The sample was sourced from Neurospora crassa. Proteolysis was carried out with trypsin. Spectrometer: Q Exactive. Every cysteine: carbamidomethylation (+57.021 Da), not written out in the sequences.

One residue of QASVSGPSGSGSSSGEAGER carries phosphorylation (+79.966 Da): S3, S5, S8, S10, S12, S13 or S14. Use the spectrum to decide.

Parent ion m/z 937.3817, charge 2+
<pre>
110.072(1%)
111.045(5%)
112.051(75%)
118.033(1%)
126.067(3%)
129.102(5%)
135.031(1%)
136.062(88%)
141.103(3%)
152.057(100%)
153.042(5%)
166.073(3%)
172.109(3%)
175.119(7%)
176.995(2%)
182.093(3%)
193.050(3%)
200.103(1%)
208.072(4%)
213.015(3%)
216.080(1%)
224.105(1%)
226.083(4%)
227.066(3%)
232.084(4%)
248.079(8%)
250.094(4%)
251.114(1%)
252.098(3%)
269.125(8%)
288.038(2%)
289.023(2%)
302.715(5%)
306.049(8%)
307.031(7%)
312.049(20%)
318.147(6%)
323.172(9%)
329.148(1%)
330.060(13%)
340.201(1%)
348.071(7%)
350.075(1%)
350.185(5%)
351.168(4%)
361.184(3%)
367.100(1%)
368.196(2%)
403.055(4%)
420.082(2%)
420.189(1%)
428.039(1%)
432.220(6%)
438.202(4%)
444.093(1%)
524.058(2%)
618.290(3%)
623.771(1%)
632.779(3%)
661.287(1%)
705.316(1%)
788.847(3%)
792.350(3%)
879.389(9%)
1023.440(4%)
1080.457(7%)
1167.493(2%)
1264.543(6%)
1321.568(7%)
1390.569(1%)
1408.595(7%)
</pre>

The evidence from b3 at 367.100 and y16 at 1408.595 fits S3 and not S5. The fragment evidence, y14 at 1264.543, y15 at 1321.568 and y16 at 1408.595, agrees with S3 but not with S8. Modification at S3 explains y12 at 1080.457, y15 at 1321.568 and y16 at 1408.595; modification at S10 does not. The modification is on S3: QAS[Phospho]VSGPSGSGSSSGEAGER.

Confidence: near certain
Labelled peaks:
172.109	a2
175.119	y1
182.093	b2-H2O
200.103	b2
269.125	b3-H3PO4
350.075	b3-NH3
361.184	y3
367.100	b3
368.196	b4-H3PO4
432.220	y4
618.290	y6
623.771	y14-H2O 2+
632.779	y14 2+
661.287	y15 2+
705.316	y7
788.847	y18-H3PO4 2+
792.350	y8
879.389	y9
1023.440	y11
1080.457	y12
1167.493	y13
1264.543	y14
1321.568	y15
1390.569	y16-H2O
1408.595	y16